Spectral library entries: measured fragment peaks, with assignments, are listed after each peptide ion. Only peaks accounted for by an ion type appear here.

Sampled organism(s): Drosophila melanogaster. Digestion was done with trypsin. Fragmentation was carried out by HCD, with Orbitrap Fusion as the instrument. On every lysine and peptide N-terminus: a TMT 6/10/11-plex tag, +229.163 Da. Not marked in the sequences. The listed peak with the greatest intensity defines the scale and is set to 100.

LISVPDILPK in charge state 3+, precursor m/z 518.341
• 185.092   2.3 int PD-CO
• 213.087   18.7 int PD
• 230.170   11.3 whole tag
• 237.168   18.8 y(2) 2+
• 315.259   2.3 a(1)
• 326.171   5.5 int PDI
• 343.254   8.1 b(1)
• 376.275   23.0 y(1)
• 428.343   1.3 a(2)
• 456.338   10.2 b(2)
• 473.328   100.0 y(2)
• 525.359   8.3 b(3)-H2O
• 543.370   25.0 b(3)
• 586.412   5.7 y(3)
• 614.444   7.0 a(4)
• 624.428   12.1 b(4)-H2O
• 642.438   35.0 b(4)
• 699.496   1.1 y(4)
• 854.518   59.3 b(6)
• 939.608   1.9 a(7)
• 967.602   9.2 b(7)
Certainty: 99%

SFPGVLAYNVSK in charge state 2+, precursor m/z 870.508
• 136.076   4.1 Imm-Y
• 155.082   6.0 int PG
• 230.170   100.0 whole tag
• 254.150   14.1 int PGV
• 289.207   18.4 a(1)
• 317.202   68.1 b(1)
• 367.234   7.3 int PGVL
• 376.275   41.5 y(1)
• 436.275   43.0 a(2)
• 438.271   8.2 int PGVLA
• 446.260   8.7 b(2)-H2O
• 463.308   40.2 y(2)
• 464.270   60.4 b(2)
• 562.376   16.6 y(3)
• 601.334   4.8 int PGVLAY
• 618.345   25.0 b(4)
• 659.392   4.2 y(4)-NH3
• 676.419   27.7 y(4)
• 689.418   26.2 a(5)
• 717.413   36.9 b(5)
• 802.503   4.6 a(6)
• 830.498   26.1 b(6)
• 839.482   29.0 y(5)
• 901.534   22.0 b(7)
• 910.520   29.6 y(6)
• 1023.604   22.8 y(7)
• 1064.598   9.2 b(8)
• 1178.640   14.0 b(9)
• 1179.693   5.5 y(9)
• 1276.746   31.3 y(10)
• 1423.814   4.3 y(11)
Certainty: 99%

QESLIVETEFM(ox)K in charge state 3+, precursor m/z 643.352
• 120.081   12.0 Imm-F
• 201.123   3.1 int SL
• 203.102   4.2 int ET-CO
• 213.087   8.0 int ET-H2O
• 229.118   7.0 int VE
• 230.170   32.5 whole tag
• 231.097   5.5 int ET
• 303.694   3.6 y(3)-CH4SO 2+
• 335.693   6.2 y(3) 2+
• 358.228   6.2 b(1)
• 376.275   51.1 y(1)
• 459.312   29.1 y(2)-CH4SO
• 487.271   10.5 b(2)
• 523.311   21.2 y(2)
• 556.292   7.9 b(3)-H2O
• 574.303   34.2 b(3)
• 606.381   36.9 y(3)-CH4SO
• 659.392   13.2 a(4)
• 669.376   9.3 b(4)-H2O
• 670.379   23.5 y(3)
• 687.387   100.0 b(4)
• 735.423   12.2 y(4)-CH4SO
• 772.476   7.4 a(5)
• 799.422   7.0 y(4)
• 800.471   90.7 b(5)
• 836.471   13.2 y(5)-CH4SO
• 899.540   23.1 b(6)
• 900.470   6.0 y(5)
• 965.514   7.3 y(6)-CH4SO
• 1028.582   10.0 b(7)
• 1029.512   3.1 y(6)
• 1064.581   3.5 y(7)-CH4SO
• 1111.621   3.4 b(8)-H2O
Certainty: 99%

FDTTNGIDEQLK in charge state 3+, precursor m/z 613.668
• 143.118   5.3 int GI-CO
• 171.113   2.9 int GI
• 172.072   5.8 int NG
• 217.082   11.5 int DT
• 229.119   2.3 int ID
• 230.171   25.5 whole tag
• 245.077   15.6 int DE
• 286.140   3.0 int GID
• 349.244   2.5 a(1)
• 355.125   3.0 int DEQ-H2O
• 373.136   4.2 int DEQ
• 376.276   100.0 y(1)
• 377.239   7.3 b(1)
• 489.361   71.3 y(2)
• 492.267   25.8 b(2)
• 565.320   3.2 a(3)
• 575.305   5.4 b(3)-H2O
• 593.315   21.9 b(3)
• 599.411   2.7 y(3)-H2O
• 600.393   15.9 y(3)-NH3
• 617.420   22.6 y(3)
• 666.368   5.2 a(4)
• 676.353   11.5 b(4)-H2O
• 694.363   24.7 b(4)
• 728.453   6.2 y(4)-H2O
• 746.464   12.5 y(4)
• 780.412   4.9 a(5)
• 790.398   2.5 b(5)-H2O
• 808.407   23.0 b(5)
• 837.434   6.9 a(6)
• 843.481   2.4 y(5)-H2O
• 844.464   5.0 y(5)-NH3
• 847.418   6.6 b(6)-H2O
• 861.491   28.2 y(5)
• 865.428   72.1 b(6)
• 950.518   7.1 a(7)
• 978.513   8.4 b(7)
• 1076.514   2.5 b(8)-NH3
• 1093.540   8.8 b(8)
Certainty: 99%

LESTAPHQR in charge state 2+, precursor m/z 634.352
• 158.093   5.8 y(1)-NH3
• 175.119   48.8 y(1)
• 207.124   14.7 int PH-CO
• 230.170   77.9 whole tag
• 235.119   31.5 int PH
• 266.125   6.1 int HQ
• 286.151   15.9 y(2)-NH3
• 303.178   12.8 y(2)
• 315.259   25.3 a(1)
• 343.254   28.3 b(1)
• 363.178   14.7 int PHQ
• 423.210   13.8 y(3)-NH3
• 444.302   9.9 a(2)
• 472.297   30.3 b(2)
• 483.266   11.9 b(7) 2+
• 520.263   37.6 y(4)-NH3
• 531.334   4.3 a(3)
• 537.289   30.5 y(4)
• 547.296   10.8 b(8) 2+
• 559.329   17.9 b(3)
• 591.300   4.4 y(5)-NH3
• 608.327   14.6 y(5)
• 625.347   9.8 p-H2O 2+
• 625.839   26.3 p-NH3 2+
• 632.382   10.7 a(4)
• 642.366   15.9 b(4)-H2O
• 660.377   46.0 b(4)
• 703.419   16.1 a(5)
• 709.374   10.5 y(6)
• 713.404   14.2 b(5)-H2O
• 731.414   100.0 b(5)
• 779.378   4.3 y(7)-NH3
• 796.407   40.2 y(7)
• 828.469   7.1 b(6)
• 907.438   5.5 y(8)-H2O
• 925.450   38.8 y(8)
• 937.531   8.1 a(7)
• 965.526   15.5 b(7)
Certainty: 99%